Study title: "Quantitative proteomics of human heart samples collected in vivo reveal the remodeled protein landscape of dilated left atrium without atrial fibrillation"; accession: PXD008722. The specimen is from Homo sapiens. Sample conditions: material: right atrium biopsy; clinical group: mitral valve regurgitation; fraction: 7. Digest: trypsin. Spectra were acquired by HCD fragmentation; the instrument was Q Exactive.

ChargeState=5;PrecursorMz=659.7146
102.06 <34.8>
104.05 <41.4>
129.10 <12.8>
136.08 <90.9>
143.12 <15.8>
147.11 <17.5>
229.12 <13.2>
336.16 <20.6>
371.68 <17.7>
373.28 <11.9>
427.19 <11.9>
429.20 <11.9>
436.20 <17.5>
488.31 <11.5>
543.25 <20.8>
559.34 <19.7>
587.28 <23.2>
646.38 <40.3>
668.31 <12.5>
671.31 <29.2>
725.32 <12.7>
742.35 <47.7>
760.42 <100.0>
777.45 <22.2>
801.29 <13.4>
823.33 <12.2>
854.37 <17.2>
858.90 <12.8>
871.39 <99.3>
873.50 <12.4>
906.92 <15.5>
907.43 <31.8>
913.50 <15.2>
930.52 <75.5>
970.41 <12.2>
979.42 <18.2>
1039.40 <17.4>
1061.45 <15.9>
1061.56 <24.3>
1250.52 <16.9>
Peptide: QREEQAEPDGTEDADKSAYLMGLNSADLLK (fairly confident, 90%)
PTMs: none
Molecular formula: C137H220N38O54S
Theoretical neutral mass: 3293.5358 Da
Matched intensity: 79%
Cleavages seen: 14 of 29
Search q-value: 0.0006
Protein match: Myosin-6 (MYH6, P13533)
Position in protein: 369-398
Organism: Homo sapiens
Residues whose order the peaks leave open: Q1-E4, P8-A18, Y19-L20
Peak annotations: 102.06 = Imm-E, 104.05 = Imm-M, 129.10 = y1-H2O+, 136.08 = Imm-Y, 147.11 = y1+, 229.12 = int(DL), 336.16 = b5++, 371.68 = b6++, 373.28 = y3+, 427.19 = b7-H2O++, 436.20 = b7++, 488.31 = y4+, 543.25 = b4+, 559.34 = y5+, 646.38 = y6+, 671.31 = b5+, 725.32 = b6-NH3+, 742.35 = b6+, 760.42 = y7+, 854.37 = b7-NH3+, 871.39 = b7+, 873.50 = y8+, 913.50 = y9-NH3+, 930.52 = y9+, 970.41 = b18-H2O++, 979.42 = b18++, 1061.56 = y10+